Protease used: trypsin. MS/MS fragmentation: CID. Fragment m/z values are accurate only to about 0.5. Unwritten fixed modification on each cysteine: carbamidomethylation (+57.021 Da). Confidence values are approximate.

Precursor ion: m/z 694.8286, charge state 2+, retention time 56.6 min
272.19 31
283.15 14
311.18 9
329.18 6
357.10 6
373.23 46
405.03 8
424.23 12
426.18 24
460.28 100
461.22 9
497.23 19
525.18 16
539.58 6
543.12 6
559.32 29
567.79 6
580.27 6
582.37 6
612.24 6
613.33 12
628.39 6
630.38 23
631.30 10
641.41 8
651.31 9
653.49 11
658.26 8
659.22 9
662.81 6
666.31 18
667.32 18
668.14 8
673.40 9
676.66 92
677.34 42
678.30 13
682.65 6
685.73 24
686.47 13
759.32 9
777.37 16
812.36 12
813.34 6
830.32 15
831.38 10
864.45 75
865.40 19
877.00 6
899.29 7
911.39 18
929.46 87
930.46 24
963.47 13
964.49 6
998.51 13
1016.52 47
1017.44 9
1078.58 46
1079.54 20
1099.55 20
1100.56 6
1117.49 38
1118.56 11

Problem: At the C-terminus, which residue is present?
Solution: Residue: arginine (R).

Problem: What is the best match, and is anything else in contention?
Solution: YFDVSM(ox)AVSTPR
Estimated probability: 0.99

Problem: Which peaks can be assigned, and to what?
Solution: 460.28 is y4; 929.46 is b8; 864.45 is y8; 1016.52 is b9; 373.23 is y3; 1078.58 is y10; 1117.49 is b10; 272.19 is y2; 559.32 is y5; 685.73 is prec-H2O++; 426.18 is b3; 930.46 is b8 iso1; 630.38 is y6; 1099.55 is b10-H2O; 1079.54 is y10 iso1; 497.23 is a4; 865.40 is y8 iso1; 911.39 is b8-H2O; 777.37 is y7; 525.18 is b4; 830.32 is b7; 283.15 is a2; 998.51 is b9-H2O; 963.47 is y9; 613.33 is y6-NH3 or y11++; 812.36 is b7-H2O; 1118.56 is b10 iso1; 631.30 is y6 iso1; 831.38 is b7 iso1; 1017.44 is b9 iso1; 759.32 is b6; 461.22 is y4 iso1; 311.18 is b2; 1100.56 is b10-H2O iso1; 964.49 is y9 iso1; 612.24 is b5

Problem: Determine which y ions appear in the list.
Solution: y2, y3, y4, y5, y6, y7, y8, y9 and y10.

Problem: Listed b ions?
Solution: b2, b3, b4, b5, b6, b7, b8, b9 and b10.

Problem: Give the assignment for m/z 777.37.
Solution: At m/z 777.37 the ion is y7, which denotes the last 7 residues (MAVSTPR), charge 1+.

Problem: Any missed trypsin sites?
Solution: Missed sites: 0.